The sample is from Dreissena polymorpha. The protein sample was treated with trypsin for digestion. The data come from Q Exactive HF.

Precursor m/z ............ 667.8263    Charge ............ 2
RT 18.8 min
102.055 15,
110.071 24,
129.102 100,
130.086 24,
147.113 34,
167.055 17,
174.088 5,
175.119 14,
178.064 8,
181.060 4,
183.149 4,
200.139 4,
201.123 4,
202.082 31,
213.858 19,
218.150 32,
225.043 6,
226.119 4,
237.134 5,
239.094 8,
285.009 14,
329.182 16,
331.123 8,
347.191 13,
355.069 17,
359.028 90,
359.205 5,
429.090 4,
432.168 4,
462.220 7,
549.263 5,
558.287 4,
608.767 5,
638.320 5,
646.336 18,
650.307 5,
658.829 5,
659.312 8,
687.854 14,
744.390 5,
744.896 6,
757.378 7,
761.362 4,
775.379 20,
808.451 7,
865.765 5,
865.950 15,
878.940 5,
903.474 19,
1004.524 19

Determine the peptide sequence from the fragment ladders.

Precursor m/z 667.8263, charge 2+, neutral mass 1333.638 Da.

From the C-terminus, the y series, with water plus one proton (19.018) as its origin:
y1 147.113: +128.095 = K
y2 218.150: +71.037 = A
y3 347.191: +129.041 = E
y4 462.220: +115.029 = D
y6 646.336: +184.116 = possibly A + L/I
y7 775.379: +129.043 = E
y8 903.474: +128.095 = K
y9 1004.524: +101.050 = T
Remaining mass between the last y ion and MH+: 330.12 = an unresolved gap

b series, N-terminal residue first, counted from a proton (1.007):
b2 202.082: +201.075 = possibly N + S
b3 331.123: +129.041 = E
b4 432.168: +101.045 = T

Result: {201.075}ETKE{184.116}DEAK, incomplete where a mass is shown.

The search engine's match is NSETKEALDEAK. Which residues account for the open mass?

NS accounts for the 201.075 gap (calc. 201.075).
AL accounts for the 184.116 gap (calc. 184.121).
Whole peptide: calculated 1333.636 Da, measured 1333.638.

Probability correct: 99%
Fragment annotation: y1-H2O 129.102, y1 147.113, y2 218.150, b2 202.082, y1-NH3 130.086, y7 775.379, y9 1004.524, y8 903.474, y6 646.336, y3-H2O 329.182, imm. E 102.055, y3 347.191, b3 331.123, precursor-NH3++ 659.312, y7-H2O 757.378, y4 462.220, a2 174.088, y2-H2O 200.139, b4 432.168, y2-NH3 201.123